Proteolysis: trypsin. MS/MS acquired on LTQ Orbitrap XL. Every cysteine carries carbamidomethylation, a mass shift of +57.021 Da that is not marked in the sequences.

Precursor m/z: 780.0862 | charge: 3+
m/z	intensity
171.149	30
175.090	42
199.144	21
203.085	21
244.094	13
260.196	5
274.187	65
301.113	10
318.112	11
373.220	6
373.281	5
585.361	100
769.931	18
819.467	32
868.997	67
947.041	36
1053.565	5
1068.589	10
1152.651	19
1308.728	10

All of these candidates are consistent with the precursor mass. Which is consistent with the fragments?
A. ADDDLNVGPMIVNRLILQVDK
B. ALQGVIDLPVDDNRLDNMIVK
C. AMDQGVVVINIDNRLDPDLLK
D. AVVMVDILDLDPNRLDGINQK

Answer: C
The b and y ion matches total 0 for A, 0 for B, 10 for C and 0 for D.

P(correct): 90%
Fragment assignments:
ion	m/z
y2	260.196
y3	373.281
y5	585.361
y13^2+	769.931
y14^2+	819.467
y15^2+	868.997
y17^2+	947.041
y19^2+	1068.589
b2	203.085
b3	318.112
a2	175.090
internal VV-CO	171.149
internal VV	199.144
internal DQ	244.094
internal DQG	301.113